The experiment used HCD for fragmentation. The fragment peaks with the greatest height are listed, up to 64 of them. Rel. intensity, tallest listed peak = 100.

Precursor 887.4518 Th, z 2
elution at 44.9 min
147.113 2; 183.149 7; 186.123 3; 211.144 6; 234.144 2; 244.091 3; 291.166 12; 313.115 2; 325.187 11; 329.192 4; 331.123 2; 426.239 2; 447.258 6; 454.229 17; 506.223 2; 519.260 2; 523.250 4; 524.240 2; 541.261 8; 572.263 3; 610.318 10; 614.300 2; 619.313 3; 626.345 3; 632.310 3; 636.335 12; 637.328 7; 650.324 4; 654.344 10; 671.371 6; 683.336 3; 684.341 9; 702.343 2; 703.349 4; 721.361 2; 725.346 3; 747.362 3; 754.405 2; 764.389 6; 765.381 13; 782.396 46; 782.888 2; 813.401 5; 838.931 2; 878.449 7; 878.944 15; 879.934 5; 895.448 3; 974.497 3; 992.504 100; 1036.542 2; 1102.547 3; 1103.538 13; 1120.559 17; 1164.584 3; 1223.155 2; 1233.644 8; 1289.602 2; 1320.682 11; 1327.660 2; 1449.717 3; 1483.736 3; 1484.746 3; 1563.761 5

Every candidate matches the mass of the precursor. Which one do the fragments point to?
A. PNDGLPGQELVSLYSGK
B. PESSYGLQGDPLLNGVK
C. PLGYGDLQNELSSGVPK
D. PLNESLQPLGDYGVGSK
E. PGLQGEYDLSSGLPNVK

Option D: PLNESLQPLGDYGVGSK. Per candidate, the matched b and y ions number 8 for A, 2 for B, 5 for C, 23 for D and 2 for E.

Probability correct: 99%
Explained peaks:
147.113: y1+
183.149: a2+
211.144: b2+
234.144: y2+
244.091: internal-NE
291.166: y3+
313.115: internal-NES-H2O
325.187: b3+
331.123: internal-NES
447.258: y5+
454.229: b4+
523.250: b5-H2O+
541.261: b5+
610.318: y6+
626.345: a6+
636.335: b6-H2O+
654.344: b6+
725.346: y7+
754.405: a7+
764.389: b7-H2O+
765.381: b7-NH3+
782.396: b7+
838.931: y16++
878.449: precursor-H2O++
878.944: precursor-NH3++
895.448: y9+
974.497: y10-H2O+
992.504: y10+
1102.547: y11-H2O+
1103.538: y11-NH3+
1120.559: y11+
1164.584: b11+
1233.644: y12+
1320.682: y13+
1327.660: b12+
1449.717: y14+
1483.736: b14+
1484.746: b14+ isotope
1563.761: y15+